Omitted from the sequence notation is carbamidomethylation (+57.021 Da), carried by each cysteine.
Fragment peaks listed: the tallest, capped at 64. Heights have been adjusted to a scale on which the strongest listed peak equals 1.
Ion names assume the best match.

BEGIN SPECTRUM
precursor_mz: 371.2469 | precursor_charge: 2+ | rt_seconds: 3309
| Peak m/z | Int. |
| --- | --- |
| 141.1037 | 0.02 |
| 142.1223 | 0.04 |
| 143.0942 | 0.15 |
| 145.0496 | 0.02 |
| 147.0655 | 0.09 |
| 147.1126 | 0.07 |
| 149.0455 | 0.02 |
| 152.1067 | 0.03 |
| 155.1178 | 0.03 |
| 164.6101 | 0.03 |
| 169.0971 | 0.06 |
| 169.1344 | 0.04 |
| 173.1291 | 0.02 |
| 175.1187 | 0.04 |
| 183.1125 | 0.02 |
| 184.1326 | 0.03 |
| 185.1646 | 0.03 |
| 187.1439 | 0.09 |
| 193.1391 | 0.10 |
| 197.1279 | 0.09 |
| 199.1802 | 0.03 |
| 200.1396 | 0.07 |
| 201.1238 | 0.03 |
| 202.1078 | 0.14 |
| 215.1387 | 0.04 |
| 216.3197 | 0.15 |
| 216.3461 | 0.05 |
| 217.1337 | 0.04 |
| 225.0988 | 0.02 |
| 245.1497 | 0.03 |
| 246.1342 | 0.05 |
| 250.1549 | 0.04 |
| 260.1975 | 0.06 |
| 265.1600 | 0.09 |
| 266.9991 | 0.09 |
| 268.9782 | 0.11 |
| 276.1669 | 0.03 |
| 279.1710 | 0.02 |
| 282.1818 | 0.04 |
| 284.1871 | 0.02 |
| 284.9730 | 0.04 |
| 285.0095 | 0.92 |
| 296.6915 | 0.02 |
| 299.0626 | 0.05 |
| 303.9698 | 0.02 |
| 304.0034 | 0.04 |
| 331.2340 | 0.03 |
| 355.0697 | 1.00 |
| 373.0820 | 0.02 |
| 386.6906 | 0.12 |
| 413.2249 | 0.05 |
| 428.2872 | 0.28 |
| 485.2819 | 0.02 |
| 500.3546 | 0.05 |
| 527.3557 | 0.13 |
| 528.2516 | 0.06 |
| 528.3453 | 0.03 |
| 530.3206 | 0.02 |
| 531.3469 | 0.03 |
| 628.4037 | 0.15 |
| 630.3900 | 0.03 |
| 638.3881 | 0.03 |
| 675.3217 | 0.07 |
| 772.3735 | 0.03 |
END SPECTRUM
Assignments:
- y1 +K, 147.11
- y2 +L, 260.20
- y3 +A, 331.23
- y4 +P, 428.29
- y5 +V, 527.36
- y6 +T, 628.40
- b2 +LT, 215.14
- b2-H2O, 197.13
- a2, 187.14
Candidate peptides: {"LTVPALK": 0.99}
Mods: none
Chemical formula: C35H64N8O9
Calculated monoisotopic mass: 740.4796 Da
Matched intensity: 17%
Bonds covered: 6 of 6
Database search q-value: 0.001
Order taken from the database: none

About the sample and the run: Organism(s): Bos taurus. For digestion, trypsin was used. Fragmentation was carried out by HCD, with Q Exactive as the instrument.